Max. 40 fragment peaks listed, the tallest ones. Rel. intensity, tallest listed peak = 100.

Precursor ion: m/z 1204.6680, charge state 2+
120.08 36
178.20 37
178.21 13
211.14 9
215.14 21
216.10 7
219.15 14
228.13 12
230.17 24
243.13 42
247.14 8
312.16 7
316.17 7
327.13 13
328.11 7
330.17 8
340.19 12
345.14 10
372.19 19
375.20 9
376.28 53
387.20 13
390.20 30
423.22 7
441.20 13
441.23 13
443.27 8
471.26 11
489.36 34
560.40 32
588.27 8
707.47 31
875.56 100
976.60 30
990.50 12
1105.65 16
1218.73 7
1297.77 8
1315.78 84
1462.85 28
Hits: {"ELFVQSEIFPLETPAFAIK[TMT6plex]": "99%"}
Theoretical neutral mass: 2407.3242 Da; Error: -1.1 ppm; Intensity explained: 88%; Taxon: Mus musculus; Measured neutral mass: 2407.321 Da
Matched peaks: y1 = 376.28 | y2 = 489.36 | y3 = 560.40 | y4 = 707.47 | y6 = 875.56 | y7 = 976.60 | y8 = 1105.65 | y9 = 1218.73 | y10 = 1315.78 | y11 = 1462.85 | b2 = 243.13 | b3 = 390.20 | y10-H2O = 1297.77 | b3-H2O = 372.19 | b4-H2O = 471.26 | a2 = 215.14 | int PL = 211.14 | int QS = 216.10 | int FV-CO = 219.15 | int VQ = 228.13 | int FV = 247.14 | int SEI-H2O = 312.16 | int PAF = 316.17 | int QSE-H2O = 327.13 | int SEI = 330.17 | int PLE = 340.19 | int QSE = 345.14 | int FVQ = 375.20 | int PAFA = 387.20 | int PLET = 441.23 | imm. F = 120.08 | intact tag = 230.17

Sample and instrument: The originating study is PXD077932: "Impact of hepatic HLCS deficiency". Species of origin: Mus musculus. Conditions of this sample: run type: fraction series; material: liver; genotype: Hlcs floxed; time: 24 h fasted; tmt mix: eGFP-injected control and iCre-injected Hlcs liver knockout; fraction: 5. The peptides result from digestion with trypsin. Recorded with HCD fragmentation (instrument: Orbitrap Fusion Lumos).